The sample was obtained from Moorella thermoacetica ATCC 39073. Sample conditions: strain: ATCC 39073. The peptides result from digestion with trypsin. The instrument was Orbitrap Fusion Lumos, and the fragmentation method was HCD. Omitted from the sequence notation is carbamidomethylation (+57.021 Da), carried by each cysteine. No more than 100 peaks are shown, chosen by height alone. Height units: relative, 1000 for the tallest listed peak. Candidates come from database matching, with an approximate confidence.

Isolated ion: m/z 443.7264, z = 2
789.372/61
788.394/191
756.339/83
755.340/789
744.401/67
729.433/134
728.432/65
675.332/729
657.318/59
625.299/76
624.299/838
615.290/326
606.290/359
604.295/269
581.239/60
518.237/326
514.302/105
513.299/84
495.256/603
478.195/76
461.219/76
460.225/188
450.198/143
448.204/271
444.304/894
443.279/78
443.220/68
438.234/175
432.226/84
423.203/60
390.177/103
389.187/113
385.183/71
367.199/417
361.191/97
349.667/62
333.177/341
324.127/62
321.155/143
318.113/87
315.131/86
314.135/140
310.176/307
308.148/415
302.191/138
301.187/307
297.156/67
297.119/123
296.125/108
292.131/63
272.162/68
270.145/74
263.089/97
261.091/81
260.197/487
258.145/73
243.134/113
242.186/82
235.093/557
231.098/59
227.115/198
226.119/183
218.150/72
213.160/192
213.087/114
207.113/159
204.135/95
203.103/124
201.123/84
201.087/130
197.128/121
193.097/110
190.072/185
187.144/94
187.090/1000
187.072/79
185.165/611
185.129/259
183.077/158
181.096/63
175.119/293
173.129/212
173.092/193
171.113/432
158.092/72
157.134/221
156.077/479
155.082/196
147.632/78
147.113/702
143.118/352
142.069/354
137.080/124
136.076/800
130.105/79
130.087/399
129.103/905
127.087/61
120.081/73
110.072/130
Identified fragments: y(1) (156.077), y(2) (227.115), y(3) (390.177), y(4) (461.219), y(5) (518.237), y(6) (615.290), y(6)^2 (308.148), b(2) (171.113), b(3) (272.162), y(7)-H2O^2 (349.667), y(8)-H2O^2 (385.183), a(2) (143.118), immonium H (110.072), immonium Y (136.076), immonium Y 13C (137.080)
Top candidate: VATPGAYAH
Conf.: 90%
Formula: C40H59N11O12
Calculated monoisotopic mass: 885.4345 Da
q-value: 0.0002
Measured neutral mass: 885.438 Da
Specificity: one end was not made by the enzyme
Residues the ladder does not order: V1-A2